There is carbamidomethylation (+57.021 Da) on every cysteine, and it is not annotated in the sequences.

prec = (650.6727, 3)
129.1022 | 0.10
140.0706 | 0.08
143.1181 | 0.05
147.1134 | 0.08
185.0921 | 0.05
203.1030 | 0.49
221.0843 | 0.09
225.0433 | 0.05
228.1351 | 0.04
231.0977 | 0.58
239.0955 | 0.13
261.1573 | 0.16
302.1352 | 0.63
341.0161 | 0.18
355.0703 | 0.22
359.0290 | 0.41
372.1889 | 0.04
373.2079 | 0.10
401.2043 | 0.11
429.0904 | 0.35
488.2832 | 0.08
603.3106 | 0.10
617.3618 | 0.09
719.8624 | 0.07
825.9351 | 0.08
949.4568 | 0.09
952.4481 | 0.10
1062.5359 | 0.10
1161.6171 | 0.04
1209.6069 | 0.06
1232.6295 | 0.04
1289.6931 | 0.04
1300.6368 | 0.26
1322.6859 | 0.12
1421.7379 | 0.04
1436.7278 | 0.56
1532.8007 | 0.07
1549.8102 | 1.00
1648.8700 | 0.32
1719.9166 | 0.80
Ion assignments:
y1 147.11
y2 261.16
y4 488.28
y5 603.31
y8 952.45
y10 1209.61
y11 1322.69
y12 1436.73
y13 1549.81
y14 1648.87
y15 1719.92
b2 231.10
b3 302.14
b4 401.20
y1-H2O 129.10
y3-NH3 372.19
a2 203.10
a4 373.21
int(IN) 228.14
Top hit: TEAVINITRPHDDVQNK
Estimated probability: 0.99
Molecular formula: C82H136N26O29; Calculated monoisotopic mass: 1948.9967 Da; Error: -0.2 ppm; Intensity explained: 68%; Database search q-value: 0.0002; Protein match: GCS light chain (LOC113494198, A0A7E5VIQ1); Taxon: Trichoplusia ni; Precursor neutral mass: 1948.996 Da

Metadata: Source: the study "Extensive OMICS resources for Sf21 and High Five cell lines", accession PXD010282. Species listed for the study: Spodoptera frugiperda and Trichoplusia ni. Conditions of this sample: strain: High Five; material: cells; extract: tryptic peptides, high pH reversed-phase prefractionated; method: MaxQuant Andromeda peak list, HCD FTMS. Proteolysis: trypsin. Processing: isotope clusters collapsed and converted to charge 1; other peaks left as measured.